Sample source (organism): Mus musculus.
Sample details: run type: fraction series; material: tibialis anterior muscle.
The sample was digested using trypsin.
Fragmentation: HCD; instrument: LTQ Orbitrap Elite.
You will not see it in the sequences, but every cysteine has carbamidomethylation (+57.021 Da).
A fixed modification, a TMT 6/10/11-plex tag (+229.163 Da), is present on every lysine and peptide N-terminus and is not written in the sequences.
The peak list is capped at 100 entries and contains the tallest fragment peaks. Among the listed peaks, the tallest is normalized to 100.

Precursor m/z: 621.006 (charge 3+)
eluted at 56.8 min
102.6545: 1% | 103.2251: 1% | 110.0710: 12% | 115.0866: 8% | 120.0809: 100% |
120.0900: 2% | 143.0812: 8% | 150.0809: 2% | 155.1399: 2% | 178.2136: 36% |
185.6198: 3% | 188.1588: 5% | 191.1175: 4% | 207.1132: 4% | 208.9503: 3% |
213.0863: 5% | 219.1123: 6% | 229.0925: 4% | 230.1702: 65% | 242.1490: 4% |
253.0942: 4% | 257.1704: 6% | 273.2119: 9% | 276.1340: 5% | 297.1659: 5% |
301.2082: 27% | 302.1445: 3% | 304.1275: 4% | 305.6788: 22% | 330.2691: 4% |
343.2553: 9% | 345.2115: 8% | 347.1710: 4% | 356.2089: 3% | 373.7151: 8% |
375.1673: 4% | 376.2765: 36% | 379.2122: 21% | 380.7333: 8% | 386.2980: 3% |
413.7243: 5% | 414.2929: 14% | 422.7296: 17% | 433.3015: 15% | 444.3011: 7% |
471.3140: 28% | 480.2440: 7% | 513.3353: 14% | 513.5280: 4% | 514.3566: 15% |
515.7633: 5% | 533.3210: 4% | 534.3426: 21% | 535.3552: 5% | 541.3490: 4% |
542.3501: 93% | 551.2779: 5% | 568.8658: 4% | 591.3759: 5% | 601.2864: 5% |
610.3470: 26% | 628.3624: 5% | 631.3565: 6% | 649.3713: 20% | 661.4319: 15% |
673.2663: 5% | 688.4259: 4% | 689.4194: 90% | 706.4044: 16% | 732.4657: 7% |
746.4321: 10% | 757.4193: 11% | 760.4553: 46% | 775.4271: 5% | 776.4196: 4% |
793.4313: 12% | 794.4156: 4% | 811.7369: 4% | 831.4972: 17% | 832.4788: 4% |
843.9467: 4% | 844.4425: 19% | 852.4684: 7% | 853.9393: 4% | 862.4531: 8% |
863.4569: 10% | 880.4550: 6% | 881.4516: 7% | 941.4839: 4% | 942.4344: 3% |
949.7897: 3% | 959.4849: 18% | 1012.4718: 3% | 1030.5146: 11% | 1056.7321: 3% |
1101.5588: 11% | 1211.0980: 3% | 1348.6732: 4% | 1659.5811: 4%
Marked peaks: none
Suggested sequence: unidentified